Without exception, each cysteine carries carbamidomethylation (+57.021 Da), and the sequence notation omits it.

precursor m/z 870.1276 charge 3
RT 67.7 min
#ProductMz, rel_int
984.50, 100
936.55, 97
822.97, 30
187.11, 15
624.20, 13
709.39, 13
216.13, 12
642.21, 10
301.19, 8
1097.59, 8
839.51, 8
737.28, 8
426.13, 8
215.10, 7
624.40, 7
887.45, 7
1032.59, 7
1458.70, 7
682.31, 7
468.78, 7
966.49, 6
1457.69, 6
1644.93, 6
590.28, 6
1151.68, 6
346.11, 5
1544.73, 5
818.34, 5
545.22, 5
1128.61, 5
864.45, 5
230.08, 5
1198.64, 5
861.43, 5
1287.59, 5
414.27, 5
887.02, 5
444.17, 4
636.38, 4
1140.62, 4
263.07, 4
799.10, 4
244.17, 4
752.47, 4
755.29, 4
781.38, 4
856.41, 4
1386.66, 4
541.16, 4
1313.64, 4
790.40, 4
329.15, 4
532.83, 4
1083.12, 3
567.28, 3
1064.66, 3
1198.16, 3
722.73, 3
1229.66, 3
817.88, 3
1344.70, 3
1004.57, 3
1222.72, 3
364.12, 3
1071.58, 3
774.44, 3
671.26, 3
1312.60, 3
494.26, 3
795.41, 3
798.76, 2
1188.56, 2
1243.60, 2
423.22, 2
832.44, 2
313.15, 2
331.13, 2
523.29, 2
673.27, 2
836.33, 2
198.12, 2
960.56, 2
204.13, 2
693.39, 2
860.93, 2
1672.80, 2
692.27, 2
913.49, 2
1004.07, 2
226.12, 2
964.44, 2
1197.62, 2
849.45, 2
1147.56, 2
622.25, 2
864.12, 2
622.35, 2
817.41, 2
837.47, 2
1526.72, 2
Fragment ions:
m/z 244.17: y2 +PK
m/z 301.19: y3 +G
m/z 414.27: y4 +I
m/z 624.40: y6 +PI
m/z 752.47: y8 +GA
m/z 839.51: y9 +S
m/z 936.55: y10 +P
m/z 468.78: y10++
m/z 1064.66: y11 +K
m/z 532.83: y11++
m/z 1151.68: y12 +S
m/z 1222.72: y13 +A
m/z 774.44: y16++ +PEV
m/z 1644.93: y17 +P
m/z 822.97: y17++
m/z 887.02: y18++ +K
m/z 960.56: y19++ +F
m/z 1004.07: y20++ +S
m/z 1032.59: y21++ +G
m/z 1083.12: y22++ +T
m/z 1140.62: y23++ +D
m/z 1197.62: y24++ +N
m/z 798.76: y24+++
m/z 215.10: b2 +DV
m/z 329.15: b3 +N
m/z 444.17: b4 +D
m/z 545.22: b5 +T
m/z 836.33: b8 +GSF
m/z 964.44: b9 +K
m/z 1287.59: b12 +PPE
m/z 1386.66: b13 +V
m/z 1457.69: b14 +A
m/z 1544.73: b15 +S
m/z 1672.80: b16 +K
m/z 671.26: b7-H2O
m/z 818.34: b8-H2O
m/z 1526.72: b15-H2O
m/z 187.11: a2
m/z 864.12: precursor-H2O+++
m/z 864.45: precursor-NH3+++
m/z 198.12: internal SK-H2O
m/z 216.13: internal SK
m/z 230.08: internal ND
m/z 313.15: internal PSGA
m/z 331.13: internal NDT
m/z 423.22: internal PPEV
m/z 494.26: internal PPEVA
m/z 523.29: internal PSGAPI
m/z 799.10: y24+++ iso1
m/z 1004.57: y20++ iso1
m/z 1458.70: b14 iso1
Candidates:
1. DVNDTGSFKPPEVASKPSGAPIIGPK	99%
Modified residues: none | Formula: C116H186N30O38 | Monoisotopic mass: 2607.3544 Da | Precursor error: +2.5 ppm | Share of listed intensity explained: 53% | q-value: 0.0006 | Source protein: Tight junction protein 1 (TJP1, Q07157) | Residues: 1284-1309 | Observed mass: 2607.361 Da | Order taken from the database: D1-V2, P11-E12, G19-A20, P21-I22, P25-K26

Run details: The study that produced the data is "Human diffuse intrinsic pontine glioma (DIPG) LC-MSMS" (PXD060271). Source species: Homo sapiens. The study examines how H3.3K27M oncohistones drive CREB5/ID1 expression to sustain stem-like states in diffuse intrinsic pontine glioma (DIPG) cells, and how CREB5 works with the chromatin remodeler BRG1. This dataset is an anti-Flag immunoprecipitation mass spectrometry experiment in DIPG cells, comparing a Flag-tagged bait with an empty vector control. Digestion: trypsin. MS/MS on Q Exactive HF, fragmentation by HCD.